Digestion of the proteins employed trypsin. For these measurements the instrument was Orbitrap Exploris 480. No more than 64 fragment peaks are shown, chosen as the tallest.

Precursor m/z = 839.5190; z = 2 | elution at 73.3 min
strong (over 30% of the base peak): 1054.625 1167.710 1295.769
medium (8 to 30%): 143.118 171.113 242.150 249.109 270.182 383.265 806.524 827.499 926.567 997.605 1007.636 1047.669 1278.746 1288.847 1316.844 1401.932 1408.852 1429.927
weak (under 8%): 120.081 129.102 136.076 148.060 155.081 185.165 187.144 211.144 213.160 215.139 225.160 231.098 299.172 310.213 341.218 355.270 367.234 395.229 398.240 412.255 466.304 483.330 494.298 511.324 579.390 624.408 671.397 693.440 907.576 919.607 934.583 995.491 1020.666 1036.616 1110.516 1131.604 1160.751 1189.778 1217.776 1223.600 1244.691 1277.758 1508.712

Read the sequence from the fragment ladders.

The 2+ precursor ion, m/z 839.5190, has neutral mass 1677.023 Da.

Stepping through the y ions from the C-terminus, beginning from water plus a proton (19.018):
y1 148.060: +129.042 = E
y2 249.109: +101.049 = T
y? 671.397: +422.288 = residues left unassigned
y? 827.499: +156.102 = R
y? 926.567: +99.068 = V
y? 997.605: +71.038 = A
y? 1054.625: +57.020 = G
y? 1167.710: +113.085 = L/I
y? 1295.769: +128.059 = Q
y? 1408.852: +113.083 = L/I
Going from the last y ion to the whole peptide (MH+): 269.18 = a gap (could be L/I + R, in either order)

The b-ion series, read from the N-terminus, with a start of 1.007 (one proton):
b2 171.113: +170.106 = a gap (could be A + V, or G + L/I, in either order)
b3 270.182: +99.069 = V
b4 383.265: +113.083 = L/I
b5 511.324: +128.059 = Q
b6 624.408: +113.084 = L/I
b? 1007.636: +383.228 = residues left unassigned
b? 1217.776: +210.140 = a gap (could be L/I + P, in either order)
b? 1316.844: +99.068 = V
b? 1429.927: +113.083 = L/I
From the last b ion up to MH+ less water: 230.09 = a gap (could be E + T, or M + V, in either order)

Sequence with mass gaps: [170.106]VLQLGAVR[210.140]VLTE. Each L may be isoleucine.

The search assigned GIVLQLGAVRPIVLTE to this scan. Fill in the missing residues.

170.106 Da is GI, whose residues add up to 170.106.
210.140 Da is PI, whose residues add up to 210.137.
Peptide mass: 1677.019 Da (calculated).

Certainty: 99%
Assignments: 143.118 -> a(2) | 148.060 -> y(1) | 171.113 -> b(2) | 185.165 -> int IV-CO | 187.144 -> int LT-CO | 211.144 -> int PI | 213.160 -> int IV | 215.139 -> int LT | 231.098 -> y(2)-H2O | 242.150 -> int LQ | 249.109 -> y(2) | 270.182 -> b(3) | 299.172 -> int QLG | 310.213 -> int PIV | 341.218 -> int VLQ | 355.270 -> a(4) | 383.265 -> b(4) | 412.255 -> int LQLG | 483.330 -> a(5) | 494.298 -> b(5)-NH3 | 511.324 -> b(5) | 624.408 -> b(6) | 671.397 -> y(6) | 827.499 -> y(7) | 926.567 -> y(8) | 997.605 -> y(9) | 1007.636 -> b(10) | 1036.616 -> y(10)-H2O | 1054.625 -> y(10) | 1167.710 -> y(11) | 1189.778 -> a(12) | 1217.776 -> b(12) | 1277.758 -> y(12)-H2O | 1278.746 -> y(12)-NH3 | 1288.847 -> a(13) | 1295.769 -> y(12) | 1316.844 -> b(13) | 1401.932 -> a(14) | 1408.852 -> y(13) | 1429.927 -> b(14)